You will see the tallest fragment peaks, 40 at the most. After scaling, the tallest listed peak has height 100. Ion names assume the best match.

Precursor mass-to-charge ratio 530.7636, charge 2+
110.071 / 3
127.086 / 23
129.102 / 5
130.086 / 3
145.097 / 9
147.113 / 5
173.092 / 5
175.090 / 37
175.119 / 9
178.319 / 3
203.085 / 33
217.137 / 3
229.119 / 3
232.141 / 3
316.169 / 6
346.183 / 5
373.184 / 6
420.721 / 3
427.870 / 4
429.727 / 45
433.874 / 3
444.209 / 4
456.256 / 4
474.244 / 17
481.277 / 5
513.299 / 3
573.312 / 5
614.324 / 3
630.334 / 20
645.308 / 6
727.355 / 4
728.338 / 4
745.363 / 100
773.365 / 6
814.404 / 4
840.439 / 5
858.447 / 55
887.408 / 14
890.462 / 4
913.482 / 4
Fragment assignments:
m/z 175.119: y1 +R
m/z 232.141: y2 +G
m/z 346.183: y3 +N
m/z 474.244: y4 +Q
m/z 573.312: y5 +V
m/z 630.334: y6 +G
m/z 745.363: y7 +N[Deamidated]
m/z 373.184: y7++
m/z 858.447: y8 +L
m/z 429.727: y8++
m/z 203.085: b2 +AM
m/z 316.169: b3 +L
m/z 728.338: y7-NH3
m/z 175.090: a2
m/z 229.119: int LN[Deamidated]
Likeliest peptide: AMLN[Deamidated]GVQNGR - near certain, 99%
Chemical formula: C42H73N15O15S | Monoisotopic mass: 1059.5131 Da | Mass error: -0.5 ppm | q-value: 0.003 | Precursor neutral mass: 1059.513 Da | Order not shown by the fragments: A1-M2

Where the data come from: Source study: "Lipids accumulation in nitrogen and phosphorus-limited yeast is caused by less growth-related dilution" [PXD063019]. The study's record names Yarrowia lipolytica and Rhodotorula toruloides. Recorded for this sample: strain: IFO0880; material: cells; method: label-free data-dependent acquisition, Orbitrap Fusion Lumos. Proteolysis: trypsin. Which fragmentation method? HCD.